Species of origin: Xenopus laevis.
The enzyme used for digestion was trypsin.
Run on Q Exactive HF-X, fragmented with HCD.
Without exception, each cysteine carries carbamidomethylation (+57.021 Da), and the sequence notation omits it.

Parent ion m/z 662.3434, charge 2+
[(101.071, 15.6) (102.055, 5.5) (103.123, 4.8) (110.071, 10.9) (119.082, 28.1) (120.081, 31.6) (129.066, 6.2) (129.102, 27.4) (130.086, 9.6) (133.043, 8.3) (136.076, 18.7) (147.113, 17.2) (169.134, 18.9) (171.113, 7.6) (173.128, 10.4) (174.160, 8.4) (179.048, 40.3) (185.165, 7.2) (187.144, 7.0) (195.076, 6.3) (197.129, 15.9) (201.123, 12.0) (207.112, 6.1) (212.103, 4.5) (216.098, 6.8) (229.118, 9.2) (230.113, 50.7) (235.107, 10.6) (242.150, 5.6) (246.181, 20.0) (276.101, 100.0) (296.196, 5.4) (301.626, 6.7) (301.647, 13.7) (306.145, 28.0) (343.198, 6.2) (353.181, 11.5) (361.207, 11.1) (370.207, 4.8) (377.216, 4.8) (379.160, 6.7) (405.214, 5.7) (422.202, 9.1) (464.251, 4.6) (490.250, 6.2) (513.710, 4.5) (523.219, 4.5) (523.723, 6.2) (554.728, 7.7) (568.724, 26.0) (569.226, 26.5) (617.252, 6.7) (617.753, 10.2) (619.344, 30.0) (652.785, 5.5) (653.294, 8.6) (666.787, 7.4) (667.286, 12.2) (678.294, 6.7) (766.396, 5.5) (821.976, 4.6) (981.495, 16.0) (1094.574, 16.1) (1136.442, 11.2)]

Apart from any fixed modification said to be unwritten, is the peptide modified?
Yes. To be listed: deamidation on N9.

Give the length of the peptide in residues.
A total of 11 residues.

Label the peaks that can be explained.
101.071 is Q immonium | 102.055 is E immonium | 129.102 is y1-H2O | 130.086 is y1-NH3 | 136.076 is Y immonium | 147.113 is y1 | 212.103 is b2-H2O | 230.113 is b2 | 246.181 is y2 | 343.198 is b3 | 361.207 is y3 | 379.160 is int. SQY | 405.214 is int. QYI | 490.250 is y4 | 766.396 is y6 | 981.495 is y8 | 1094.574 is y9

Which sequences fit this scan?
* TQLSQYIEN[+0.9840]VK (99%)